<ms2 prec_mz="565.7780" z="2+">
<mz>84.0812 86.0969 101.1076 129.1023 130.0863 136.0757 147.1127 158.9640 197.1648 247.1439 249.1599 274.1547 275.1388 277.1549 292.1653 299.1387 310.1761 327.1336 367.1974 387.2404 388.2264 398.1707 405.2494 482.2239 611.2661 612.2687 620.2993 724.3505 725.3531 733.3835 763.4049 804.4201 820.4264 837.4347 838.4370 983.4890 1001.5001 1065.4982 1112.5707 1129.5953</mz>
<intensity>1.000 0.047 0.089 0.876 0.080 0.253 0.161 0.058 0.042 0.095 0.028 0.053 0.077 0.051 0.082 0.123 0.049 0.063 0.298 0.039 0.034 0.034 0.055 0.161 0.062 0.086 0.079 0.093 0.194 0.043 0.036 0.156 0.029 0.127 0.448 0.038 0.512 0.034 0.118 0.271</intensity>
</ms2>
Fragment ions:
y6	620.2993
y7	733.3835
y7^2	367.1974
y8	804.4201
b2	327.1336
b3	398.1707
a2	299.1387
imm. L/I	86.0969
imm. Y	136.0757
Candidates, best first:
1. YYAITESGAR [0.90]
Modified residues: none | Formula: C50H75N13O17 | Theoretical neutral mass: 1129.5404 Da | From protein: HTH arsR-type domain-containing protein (NVIE_012100, A0A060HIU8) | Taxon: Nitrososphaera viennensis

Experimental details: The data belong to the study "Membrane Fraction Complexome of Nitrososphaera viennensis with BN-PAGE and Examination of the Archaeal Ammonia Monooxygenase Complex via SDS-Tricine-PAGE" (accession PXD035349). The origin of the sample is Nitrososphaera viennensis EN76. The study characterises the membrane protein complexes of the ammonia-oxidizing archaeon Nitrososphaera viennensis to determine the subunit composition of the ammonia monooxygenase (AMO) complex. Membrane proteins from bioreactor-grown cells were separated by blue native PAGE, and gel bands were analysed by proteomics. The main AMO band was further resolved by SDS-Tricine-PAGE, and an AmoC band was digested with trypsin, chymotrypsin or GluC to distinguish AmoC homologs. The sample: strain: EN76; material: membrane fraction; medium: freshwater medium with ammonium chloride and pyruvate; setting: continuous bioreactor culture; extract: n-dodecyl-beta-D-maltoside solubilised membrane proteins, gel bands. For digestion, trypsin was used. Mass spectrometer used: Q Exactive HF. Processing: isotope clusters collapsed and converted to charge 1; other peaks left as measured.